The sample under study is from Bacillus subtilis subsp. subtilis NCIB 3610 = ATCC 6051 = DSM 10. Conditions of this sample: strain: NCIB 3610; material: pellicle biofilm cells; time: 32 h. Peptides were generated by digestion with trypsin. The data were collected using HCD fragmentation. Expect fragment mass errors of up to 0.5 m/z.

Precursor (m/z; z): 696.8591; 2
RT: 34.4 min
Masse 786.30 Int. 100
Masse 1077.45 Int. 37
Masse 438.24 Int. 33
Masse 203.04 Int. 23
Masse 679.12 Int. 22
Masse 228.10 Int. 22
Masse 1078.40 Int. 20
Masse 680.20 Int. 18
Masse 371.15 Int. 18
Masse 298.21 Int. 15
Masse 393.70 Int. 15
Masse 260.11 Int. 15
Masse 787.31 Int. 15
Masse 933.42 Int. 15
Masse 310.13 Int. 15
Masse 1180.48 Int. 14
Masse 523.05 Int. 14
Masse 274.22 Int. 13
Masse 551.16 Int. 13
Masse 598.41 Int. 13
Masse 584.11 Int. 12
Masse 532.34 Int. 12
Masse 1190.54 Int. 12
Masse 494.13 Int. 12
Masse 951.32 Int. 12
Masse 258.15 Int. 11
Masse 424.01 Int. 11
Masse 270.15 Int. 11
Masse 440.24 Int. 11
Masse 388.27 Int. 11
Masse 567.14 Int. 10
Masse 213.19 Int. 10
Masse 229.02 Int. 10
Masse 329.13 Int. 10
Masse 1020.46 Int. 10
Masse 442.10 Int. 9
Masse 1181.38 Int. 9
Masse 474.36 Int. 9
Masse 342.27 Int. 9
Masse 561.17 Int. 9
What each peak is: {"274.22": "y2 +VR", "474.36": "y4 +AE", "561.17": "y5 +S", "786.30": "y7 +PQ", "393.70": "y7++", "933.42": "y8 +F", "1020.46": "y9 +S", "1077.45": "y10 +G", "1190.54": "y11 +I", "203.04": "b2 +TT", "298.21": "b3-H2O", "442.10": "b5-H2O", "787.31": "y7 13C", "1078.40": "y10 13C"}
Proposed sequence: TTIGSFPQSAEVR
Assignment confidence: almost certain
Competing matches: nothing close
Theoretical neutral mass: 1391.7045 Da | Explained intensity: 46% | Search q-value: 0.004 | Protein match: 5-methyltetrahydropteroyltriglutamate--homocysteine methyltransferase (metE, P80877) | Position in protein: 433-445 | Protein's organism: Bacillus subtilis